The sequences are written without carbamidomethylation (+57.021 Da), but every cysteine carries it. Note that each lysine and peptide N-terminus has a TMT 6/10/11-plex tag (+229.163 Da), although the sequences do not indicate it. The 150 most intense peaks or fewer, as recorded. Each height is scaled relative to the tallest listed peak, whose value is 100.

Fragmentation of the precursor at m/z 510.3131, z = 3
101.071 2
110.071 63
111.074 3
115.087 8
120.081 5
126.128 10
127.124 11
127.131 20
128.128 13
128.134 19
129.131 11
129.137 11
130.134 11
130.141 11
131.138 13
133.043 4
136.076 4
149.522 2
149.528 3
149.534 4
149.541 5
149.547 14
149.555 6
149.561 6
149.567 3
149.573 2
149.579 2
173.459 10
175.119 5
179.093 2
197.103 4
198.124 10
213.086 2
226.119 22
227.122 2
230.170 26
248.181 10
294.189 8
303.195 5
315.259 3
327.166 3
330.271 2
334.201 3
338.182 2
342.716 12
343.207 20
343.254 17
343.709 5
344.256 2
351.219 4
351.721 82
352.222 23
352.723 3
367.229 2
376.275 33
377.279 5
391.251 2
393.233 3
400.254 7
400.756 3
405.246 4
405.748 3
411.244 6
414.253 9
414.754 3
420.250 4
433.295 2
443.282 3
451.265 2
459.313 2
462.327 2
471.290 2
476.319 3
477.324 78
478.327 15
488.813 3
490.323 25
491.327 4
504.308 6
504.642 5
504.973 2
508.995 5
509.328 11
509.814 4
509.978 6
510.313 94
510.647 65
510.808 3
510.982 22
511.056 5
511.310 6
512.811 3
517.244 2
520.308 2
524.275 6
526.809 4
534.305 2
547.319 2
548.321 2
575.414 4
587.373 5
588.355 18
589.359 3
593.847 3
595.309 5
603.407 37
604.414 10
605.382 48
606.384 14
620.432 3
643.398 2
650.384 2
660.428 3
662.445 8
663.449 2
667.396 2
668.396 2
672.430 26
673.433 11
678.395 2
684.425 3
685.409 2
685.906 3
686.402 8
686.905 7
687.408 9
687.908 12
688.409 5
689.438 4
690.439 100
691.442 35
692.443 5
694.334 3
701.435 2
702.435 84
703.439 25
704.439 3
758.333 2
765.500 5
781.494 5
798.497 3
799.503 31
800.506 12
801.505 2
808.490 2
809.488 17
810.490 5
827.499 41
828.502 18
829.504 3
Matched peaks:
m/z 376.28: y1 +K
m/z 477.32: y2 +T
m/z 605.38: y3 +Q
m/z 303.20: y3(2+)
m/z 702.44: y4 +P
m/z 351.72: y4(2+)
m/z 420.25: y5(2+) +H
m/z 520.31: y7(2+) +LS
m/z 593.85: y8(2+) +F
m/z 343.25: b1 +L
m/z 490.32: b2 +F
m/z 603.41: b3 +L
m/z 690.44: b4 +S
m/z 827.50: b5 +H
m/z 414.25: b5(2+)
m/z 526.81: b7(2+) +PQ
m/z 459.31: y2-18
m/z 587.37: y3-18
m/z 588.36: y3-17
m/z 294.19: y3-18(2+)
m/z 684.43: y4-18
m/z 685.41: y4-17
m/z 342.72: y4-18(2+)
m/z 343.21: y4-17(2+)
m/z 411.24: y5-18(2+)
m/z 672.43: b4-18
m/z 809.49: b5-18
m/z 405.25: b5-18(2+)
m/z 315.26: a1
m/z 462.33: a2
m/z 575.41: a3
m/z 662.45: a4
m/z 799.50: a5
m/z 504.31: precursor-18(3+)
m/z 510.31: precursor(3+)
m/z 198.12: internal-PQ-28
m/z 226.12: internal-PQ
m/z 327.17: internal-PQT
m/z 338.18: internal-LSH
m/z 101.07: Imm-Q
m/z 110.07: Imm-H
m/z 120.08: Imm-F
m/z 230.17: intact tag
m/z 126.13: reporter
m/z 127.12: reporter
m/z 127.13: reporter
m/z 128.13: reporter
m/z 128.13: reporter
m/z 129.13: reporter
m/z 129.14: reporter
m/z 130.13: reporter
m/z 130.14: reporter
m/z 131.14: reporter
m/z 111.07: Imm-H 13C
m/z 227.12: internal-PQ 13C
m/z 343.71: y4-17(2+) 13C
m/z 344.26: b1 13C
m/z 352.22: y4(2+) 13C
m/z 352.72: y4(2+) 13C2
m/z 377.28: y1 13C
m/z 405.75: b5-18(2+) 13C
m/z 414.75: b5(2+) 13C
m/z 478.33: y2 13C
m/z 491.33: b2 13C
m/z 504.64: precursor-18(3+) 13C
m/z 504.97: precursor-18(3+) 13C2
m/z 510.65: precursor(3+) 13C
m/z 510.98: precursor(3+) 13C2
m/z 589.36: y3-17 13C
m/z 604.41: b3 13C
m/z 606.38: y3 13C
m/z 663.45: a4 13C
m/z 673.43: b4-18 13C
m/z 691.44: b4 13C
m/z 692.44: b4 13C2
m/z 703.44: y4 13C
m/z 704.44: y4 13C2
m/z 800.51: a5 13C
m/z 801.51: a5 13C2
m/z 810.49: b5-18 13C
m/z 828.50: b5 13C
m/z 829.50: b5 13C2
Hits:
#1 LFLSHPQTK: 0.99
Explained intensity: 83%
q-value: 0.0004
Source protein: Hemoglobin subunit zeta (HBZ, P02008)
Position in protein: 33-41
Protein's organism: Homo sapiens

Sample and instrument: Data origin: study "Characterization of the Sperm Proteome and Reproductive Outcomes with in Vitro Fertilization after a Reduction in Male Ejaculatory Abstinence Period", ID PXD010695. Sample species: Homo sapiens. Recorded for this sample: material: sperm from semen; clinical group: normal. The proteins had been digested by trypsin. Precursors were fragmented using HCD; instrument: Orbitrap Fusion.